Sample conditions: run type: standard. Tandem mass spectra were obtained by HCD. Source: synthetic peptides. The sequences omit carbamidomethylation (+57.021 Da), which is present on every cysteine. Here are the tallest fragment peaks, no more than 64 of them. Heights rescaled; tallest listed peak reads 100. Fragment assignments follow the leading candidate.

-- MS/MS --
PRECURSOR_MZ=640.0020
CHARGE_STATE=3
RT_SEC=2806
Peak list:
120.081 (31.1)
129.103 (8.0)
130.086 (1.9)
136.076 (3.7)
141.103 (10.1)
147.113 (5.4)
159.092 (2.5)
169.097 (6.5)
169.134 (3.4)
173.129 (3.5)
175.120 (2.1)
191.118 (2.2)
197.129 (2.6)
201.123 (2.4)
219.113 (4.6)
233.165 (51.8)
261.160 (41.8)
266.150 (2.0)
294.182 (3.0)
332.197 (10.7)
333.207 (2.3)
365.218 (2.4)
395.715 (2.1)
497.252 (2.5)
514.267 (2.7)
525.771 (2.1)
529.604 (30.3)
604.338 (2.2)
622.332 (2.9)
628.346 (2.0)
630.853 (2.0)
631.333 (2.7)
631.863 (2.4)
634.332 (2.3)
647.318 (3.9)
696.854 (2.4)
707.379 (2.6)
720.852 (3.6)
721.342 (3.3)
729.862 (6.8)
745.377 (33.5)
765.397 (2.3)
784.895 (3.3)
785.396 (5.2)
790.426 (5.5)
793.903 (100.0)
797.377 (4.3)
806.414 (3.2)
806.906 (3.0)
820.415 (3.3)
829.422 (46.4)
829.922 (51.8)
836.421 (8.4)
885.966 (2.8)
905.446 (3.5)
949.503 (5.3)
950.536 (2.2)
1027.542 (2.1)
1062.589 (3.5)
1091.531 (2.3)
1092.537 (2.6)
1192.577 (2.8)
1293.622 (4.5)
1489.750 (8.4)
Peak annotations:
* 147.113 = y1 +K
* 604.338 = y5
* 790.426 = y6 +W
* 395.715 = y6++
* 905.446 = y7 +D
* 1091.531 = y8 +W
* 1192.577 = y9 +T
* 1293.622 = y10 +T
* 647.318 = y10++
* 696.854 = y11++ +V
* 1489.750 = y12 +P
* 745.377 = y12++
* 793.903 = y13++ +P
* 529.604 = y13+++
* 829.422 = y14++ +A
* 885.966 = y15++ +L
* 261.160 = b2 +FL
* 332.197 = b3 +A
* 129.103 = y1-H2O
* 130.086 = y1-NH3
* 784.895 = y13-H2O++
* 785.396 = y13-NH3++
* 820.415 = y14-H2O++
* 233.165 = a2
* 634.332 = precursor-NH3+++
* 141.103 = int AP-CO
* 169.097 = int AP
* 169.134 = int PV-CO
* 173.129 = int VT-CO
* 197.129 = int PV
* 201.123 = int VT
* 266.150 = int APP
* 294.182 = int PPV
* 365.218 = int APPV
* 120.081 = immonium F
* 159.092 = immonium W
* 829.922 = y14++ iso1
* 1092.537 = y8 iso1
Interpretation: FLAPPVTTWDWTRAEK
Conf.: confident, 99%
Modifications: none | Formula: C91H132N22O24 | Monoisotopic mass: 1916.9785 Da | Explained intensity: 86% | Bond coverage: 12 of 15 | Measured neutral mass: 1916.984 Da | Residues the ladder does not order: T12-E15